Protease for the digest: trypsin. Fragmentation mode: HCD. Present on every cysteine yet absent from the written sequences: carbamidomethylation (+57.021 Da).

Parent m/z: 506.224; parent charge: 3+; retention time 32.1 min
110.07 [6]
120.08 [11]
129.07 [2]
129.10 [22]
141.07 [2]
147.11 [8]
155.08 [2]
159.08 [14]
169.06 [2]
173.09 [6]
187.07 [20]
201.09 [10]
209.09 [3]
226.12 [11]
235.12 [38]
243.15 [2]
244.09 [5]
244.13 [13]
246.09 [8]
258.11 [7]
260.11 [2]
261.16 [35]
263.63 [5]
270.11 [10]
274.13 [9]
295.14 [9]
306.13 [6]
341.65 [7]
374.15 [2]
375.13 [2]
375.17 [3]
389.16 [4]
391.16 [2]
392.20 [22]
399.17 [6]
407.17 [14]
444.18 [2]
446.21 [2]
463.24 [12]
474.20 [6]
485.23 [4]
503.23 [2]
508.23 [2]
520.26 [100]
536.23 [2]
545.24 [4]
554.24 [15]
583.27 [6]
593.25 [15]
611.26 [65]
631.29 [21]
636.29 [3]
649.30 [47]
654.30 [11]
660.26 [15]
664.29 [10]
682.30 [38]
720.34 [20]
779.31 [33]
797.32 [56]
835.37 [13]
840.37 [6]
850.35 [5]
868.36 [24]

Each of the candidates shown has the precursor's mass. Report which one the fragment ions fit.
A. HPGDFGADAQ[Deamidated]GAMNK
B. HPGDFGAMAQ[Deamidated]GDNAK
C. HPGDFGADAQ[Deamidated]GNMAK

A fits best.

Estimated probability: 0.99
What each peak is: 110.07 imm H | 120.08 imm F | 129.07 GA internal | 129.10 y1-H2O | 147.11 y1 | 155.08 PG internal | 159.08 AD-CO internal | 173.09 AQ[Deamidated]-CO internal | 187.07 AD internal | 201.09 AQ[Deamidated] internal | 235.12 b2 | 243.15 y2-H2O | 244.09 GAD internal | 244.13 y2-NH3 | 246.09 MN internal | 258.11 ADA internal | 260.11 GAM internal | 261.16 y2 | 270.11 PGD internal | 274.13 b3-H2O | 306.13 b6^2 | 341.65 b7^2 | 374.15 GAMN internal | 375.17 y3-NH3 | 389.16 b4-H2O | 391.16 DFGA internal | 392.20 y3 | 399.17 b8^2 | 407.17 b4 | 446.21 y4-NH3 | 463.24 y4 | 474.20 PGDFG internal | 503.23 y5-NH3 | 520.26 y5 | 536.23 b5-H2O | 545.24 PGDFGA internal | 554.24 b5 | 583.27 a6 | 593.25 b6-H2O | 611.26 b6 | 649.30 y6 | 654.30 a7 | 664.29 b7-H2O | 682.30 b7 | 720.34 y7 | 779.31 b8-H2O | 797.32 b8 | 835.37 y8 | 840.37 a9 | 850.35 b9-H2O | 868.36 b9